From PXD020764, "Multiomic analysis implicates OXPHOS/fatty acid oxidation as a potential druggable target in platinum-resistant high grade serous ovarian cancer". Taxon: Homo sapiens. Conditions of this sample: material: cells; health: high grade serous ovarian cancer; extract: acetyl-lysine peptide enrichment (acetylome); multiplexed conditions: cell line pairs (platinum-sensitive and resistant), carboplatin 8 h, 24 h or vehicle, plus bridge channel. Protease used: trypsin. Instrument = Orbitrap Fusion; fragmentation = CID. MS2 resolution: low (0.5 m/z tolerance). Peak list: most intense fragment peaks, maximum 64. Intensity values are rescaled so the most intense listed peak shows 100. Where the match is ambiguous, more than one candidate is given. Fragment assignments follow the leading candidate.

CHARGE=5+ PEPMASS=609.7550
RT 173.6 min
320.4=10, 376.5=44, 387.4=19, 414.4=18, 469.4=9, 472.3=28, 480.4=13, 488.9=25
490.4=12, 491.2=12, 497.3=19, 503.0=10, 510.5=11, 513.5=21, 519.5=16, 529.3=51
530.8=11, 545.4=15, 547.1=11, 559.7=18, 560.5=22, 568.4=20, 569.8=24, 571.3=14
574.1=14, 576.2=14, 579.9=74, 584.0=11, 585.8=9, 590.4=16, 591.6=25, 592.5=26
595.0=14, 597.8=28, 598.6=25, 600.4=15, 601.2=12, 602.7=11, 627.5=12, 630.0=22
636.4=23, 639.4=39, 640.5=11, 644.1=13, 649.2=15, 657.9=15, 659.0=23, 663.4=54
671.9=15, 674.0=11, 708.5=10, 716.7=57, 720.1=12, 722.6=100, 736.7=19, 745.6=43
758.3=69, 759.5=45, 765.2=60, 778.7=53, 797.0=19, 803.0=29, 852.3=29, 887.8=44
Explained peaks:
y1 +K[TMT6plex]	376.5
y2 +H	513.5
y7^2	529.3
y8^2 +T	579.9
y11^2 +FAL	745.6
y17^3	722.6
y18^3 +Q	765.2
b2 +[TMT6plex]-AI	414.4
b4 +PQ	639.4
b12^2	778.7
b13^2 +F	852.3
b14^2 +A	887.8
b4 13C	640.5
Suggested sequence: [TMT6plex]-AIPQLQGYLRSVFALTNGIYPHK[TMT6plex] - 99%
Modifications: a TMT 6/10/11-plex tag on the N-terminus and a TMT 6/10/11-plex tag on K23 | Formula: C137[13C]8H228N34[15N]2O35 | Bonds covered: 11 of 22 | From protein: Large ribosomal subunit protein eL6 (RPL6, Q02878) | Organism: Homo sapiens